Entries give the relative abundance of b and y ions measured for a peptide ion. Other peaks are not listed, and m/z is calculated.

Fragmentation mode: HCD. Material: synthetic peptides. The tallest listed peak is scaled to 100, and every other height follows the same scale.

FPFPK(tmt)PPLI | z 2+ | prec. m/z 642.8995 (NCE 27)
245.13	66	b2
342.24	8	y3
392.20	39	b3
439.29	86	y4
447.30	46	y6^2
520.84	63	y7^2
569.37	74	y8^2
846.51	47	b5
893.60	100	y6
1040.67	28	y7

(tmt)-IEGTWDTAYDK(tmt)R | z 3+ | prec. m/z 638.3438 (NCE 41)
175.12	32	y1
266.69	100	y2^2
324.21	6	y3^2
343.25	28	b1
405.74	4	y4^2
441.26	4	y5^2
491.78	44	y6^2
529.32	18	b3
532.38	33	y2
549.29	2	y7^2
630.37	54	b4
642.33	3	y8^2
647.40	3	y3
721.37	8	y10^2
785.89	8	y11^2
810.47	6	y4
816.45	9	b5
869.96	8	b11^2
881.50	7	y5
931.47	38	b6
982.55	11	y6
1032.52	7	b7
1097.58	8	y7
1103.56	5	b8
1266.62	4	b9
1283.66	5	y8
1381.65	6	b10
1441.73	3	y10

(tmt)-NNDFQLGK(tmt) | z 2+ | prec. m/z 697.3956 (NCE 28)
344.21	15	b1
376.28	28	y1
433.30	33	y2
458.26	11	b2
546.38	19	y3
573.28	100	b3
674.44	15	y4
720.35	13	b4
821.51	64	y5
848.41	17	b5
936.54	5	y6
961.49	14	b6
1018.52	5	b7
1050.58	7	y7

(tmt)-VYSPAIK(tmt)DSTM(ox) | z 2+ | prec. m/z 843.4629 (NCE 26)
166.05	1	y1
267.10	2	y2
329.24	35	b1
492.30	22	b2
554.30	4	y8^2
579.33	37	b3
609.39	14	b7^2
666.90	100	b8^2
679.35	2	y10^2
710.42	17	b9^2
747.42	9	b5
760.94	43	b10^2
826.42	15	y5
860.51	11	b6
939.50	4	y6
1107.59	30	y8
1194.62	18	y9
1357.69	33	y10

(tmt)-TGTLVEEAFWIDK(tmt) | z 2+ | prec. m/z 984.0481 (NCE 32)
331.22	15	b1
376.28	100	y1
388.24	7	b2
489.29	21	b3
491.30	30	y2
602.37	32	b4
604.39	21	y3
701.44	30	b5
790.47	24	y4
830.48	21	b6
937.53	16	y5
959.52	24	b7
1008.57	15	y6
1030.56	24	b8
1137.61	11	y7
1177.63	22	b9
1266.66	16	y8
1363.71	9	b10
1365.73	10	y9
1476.79	7	b11
1478.81	4	y10
1579.86	2	y11
1591.82	18	b12
1636.88	5	y12